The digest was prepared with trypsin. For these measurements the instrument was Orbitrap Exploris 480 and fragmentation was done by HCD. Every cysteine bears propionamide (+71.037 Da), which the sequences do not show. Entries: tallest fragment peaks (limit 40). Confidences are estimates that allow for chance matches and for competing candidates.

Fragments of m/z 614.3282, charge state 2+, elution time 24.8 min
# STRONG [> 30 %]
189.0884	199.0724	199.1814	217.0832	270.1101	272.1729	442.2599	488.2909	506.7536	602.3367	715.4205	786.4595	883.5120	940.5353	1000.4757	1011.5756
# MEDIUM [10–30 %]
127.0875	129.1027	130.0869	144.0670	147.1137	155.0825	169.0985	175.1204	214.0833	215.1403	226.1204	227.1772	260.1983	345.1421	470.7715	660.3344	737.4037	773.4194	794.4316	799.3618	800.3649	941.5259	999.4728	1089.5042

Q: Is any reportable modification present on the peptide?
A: No modification to report.

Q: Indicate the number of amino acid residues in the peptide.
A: 12 residues in total.

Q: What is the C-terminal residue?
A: K, lysine.

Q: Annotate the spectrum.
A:
147.1137	y1+ +K
260.1983	y2+ +I
488.2909	y4+ +PM
602.3367	y5+ +N
715.4205	y6+ +I
786.4595	y7+ +A
883.5120	y8+ +P
442.2599	y8++
940.5353	y9+ +G
470.7715	y9++
1011.5756	y10+ +A
217.0832	b2+ +DT
345.1421	b4+ +AG
129.1027	y1-H2O+
130.0869	y1-NH3+
199.0724	b2-H2O+
270.1101	b3-H2O+
189.0884	a2+
127.0875	GP-CO internal
155.0825	GP internal
169.0985	PA internal
226.1204	AGP internal

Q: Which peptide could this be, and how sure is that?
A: DTAGPAINPMIK, secure, 99%

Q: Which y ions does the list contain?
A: y1, y2, y4, y5, y6, y7, y8, y9 and y10.

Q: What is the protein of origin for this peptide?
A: K(+)-insensitive pyrophosphate-energized proton pump (hppA, A0A1M6C5N9, Desulfofundulus thermosubterraneus), residues 642 to 653 (shared; other genes: 1).

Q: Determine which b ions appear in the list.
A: b2 and b4.

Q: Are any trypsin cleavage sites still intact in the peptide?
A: No.